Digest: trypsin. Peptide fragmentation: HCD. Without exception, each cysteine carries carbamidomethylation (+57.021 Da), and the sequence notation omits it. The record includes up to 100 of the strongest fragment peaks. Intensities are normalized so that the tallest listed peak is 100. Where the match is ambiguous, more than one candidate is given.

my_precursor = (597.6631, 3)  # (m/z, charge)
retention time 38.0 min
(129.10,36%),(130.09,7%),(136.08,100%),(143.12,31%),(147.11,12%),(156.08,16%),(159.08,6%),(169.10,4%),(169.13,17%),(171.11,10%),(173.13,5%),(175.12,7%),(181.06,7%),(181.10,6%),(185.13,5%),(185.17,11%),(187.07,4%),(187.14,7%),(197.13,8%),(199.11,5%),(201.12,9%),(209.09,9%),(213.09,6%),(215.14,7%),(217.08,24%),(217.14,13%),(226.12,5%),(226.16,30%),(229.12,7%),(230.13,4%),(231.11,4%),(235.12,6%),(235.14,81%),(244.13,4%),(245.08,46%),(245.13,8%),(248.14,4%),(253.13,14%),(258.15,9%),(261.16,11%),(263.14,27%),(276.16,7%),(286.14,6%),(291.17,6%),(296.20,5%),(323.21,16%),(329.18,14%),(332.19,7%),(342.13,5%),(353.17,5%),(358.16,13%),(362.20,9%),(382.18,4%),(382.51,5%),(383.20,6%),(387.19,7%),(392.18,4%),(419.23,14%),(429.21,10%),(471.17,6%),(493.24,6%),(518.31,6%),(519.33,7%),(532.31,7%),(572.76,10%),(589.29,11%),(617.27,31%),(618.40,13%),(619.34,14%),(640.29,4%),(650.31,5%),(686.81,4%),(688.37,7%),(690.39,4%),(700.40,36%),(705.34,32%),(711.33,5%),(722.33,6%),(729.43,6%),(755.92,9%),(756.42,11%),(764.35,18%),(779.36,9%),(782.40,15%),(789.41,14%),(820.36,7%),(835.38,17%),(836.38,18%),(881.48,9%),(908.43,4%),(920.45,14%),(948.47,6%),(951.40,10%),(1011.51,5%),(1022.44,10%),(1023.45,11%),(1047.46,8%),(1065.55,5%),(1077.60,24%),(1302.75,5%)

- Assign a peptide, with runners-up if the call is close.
  YVEPPKPVVYSLSANK
Match confidence: very high, 99%

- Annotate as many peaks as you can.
  129.10 -> y1-H2O; 130.09 -> y1-NH3; 136.08 -> immonium Y; 147.11 -> y1; 235.14 -> a2; 244.13 -> y2-NH3; 245.13 -> b2-H2O; 258.15 -> y5-NH3(2+); 261.16 -> y2; 263.14 -> b2; 296.20 -> int PVV; 323.21 -> int PPK; 332.19 -> y3; 392.18 -> b3; 419.23 -> y4; 519.33 -> int PPKPV; 532.31 -> y5; 618.40 -> int PPKPVV; 619.34 -> y6; 700.40 -> y13(2+); 755.92 -> y14-H2O(2+); 756.42 -> y14-NH3(2+); 782.40 -> y7; 881.48 -> y8; 1077.60 -> y10; 1302.75 -> y12
Likely also present: GIDADDLMASGK, charge 2, m/z 596.78; its peaks: 171.11 -> b2; 286.14 -> b3; 291.17 -> y3; 362.20 -> y4; 493.24 -> y5; 836.38 -> y8; 1022.44 -> y10